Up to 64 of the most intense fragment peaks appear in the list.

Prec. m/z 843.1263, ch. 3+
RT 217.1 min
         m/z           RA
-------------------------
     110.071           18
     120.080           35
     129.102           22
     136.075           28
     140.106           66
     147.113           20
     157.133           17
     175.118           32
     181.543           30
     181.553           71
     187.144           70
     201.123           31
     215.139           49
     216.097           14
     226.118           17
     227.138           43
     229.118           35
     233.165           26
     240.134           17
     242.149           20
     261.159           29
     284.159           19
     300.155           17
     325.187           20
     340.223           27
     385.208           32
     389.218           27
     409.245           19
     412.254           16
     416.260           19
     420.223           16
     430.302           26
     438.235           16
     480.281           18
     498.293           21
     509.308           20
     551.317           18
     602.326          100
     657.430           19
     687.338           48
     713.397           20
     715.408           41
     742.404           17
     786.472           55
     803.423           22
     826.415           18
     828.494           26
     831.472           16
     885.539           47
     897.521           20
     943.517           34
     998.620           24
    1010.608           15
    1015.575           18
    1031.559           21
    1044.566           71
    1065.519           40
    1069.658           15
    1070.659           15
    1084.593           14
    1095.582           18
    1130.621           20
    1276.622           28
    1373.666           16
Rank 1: FLQPVQK[+56.0262]IDMNLTDLLGELQR
Certainty: 90%
Alternative assignments: nothing close
Mass error: +2.2 ppm
Explained intensity: 32%
Cleavages seen: 12 of 20
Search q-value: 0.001
Source protein: Protein transport protein Sec23A (SEC23A, Q15436)
Location: 229-249
Organism: Homo sapiens
Neutral mass: 2526.357 Da
Identified fragments: 602.326: y5, 1044.566: y9, 715.408: y6, 120.080: F immonium, 943.517: y8, 175.118: y1, 261.159: b2, 389.218: b3, 828.494: y7, 233.165: a2, 325.187: int. QPV, 897.521: b7, 509.308: int. PVQK[+56.0262], 713.397: b6, 416.260: y3, 300.155: int. LGE, 742.404: b12^2+, 412.254: int. VQK[+56.0262], 1010.608: b8

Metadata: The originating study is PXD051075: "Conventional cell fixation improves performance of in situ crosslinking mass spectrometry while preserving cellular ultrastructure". Organisms in this study: Escherichia coli and Homo sapiens. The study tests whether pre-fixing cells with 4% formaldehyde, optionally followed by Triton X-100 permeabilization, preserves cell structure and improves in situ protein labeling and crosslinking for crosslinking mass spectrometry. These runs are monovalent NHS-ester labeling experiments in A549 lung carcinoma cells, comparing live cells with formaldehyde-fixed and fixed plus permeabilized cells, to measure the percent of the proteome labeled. Sample conditions: strain: A549; material: cells; treatment: no fixation; dose: 1 mM labeling reagent; time: 30 min labeling; medium: Ham's F-12K with 10% FBS. Protease: trypsin. Instrument: Orbitrap Eclipse, HCD.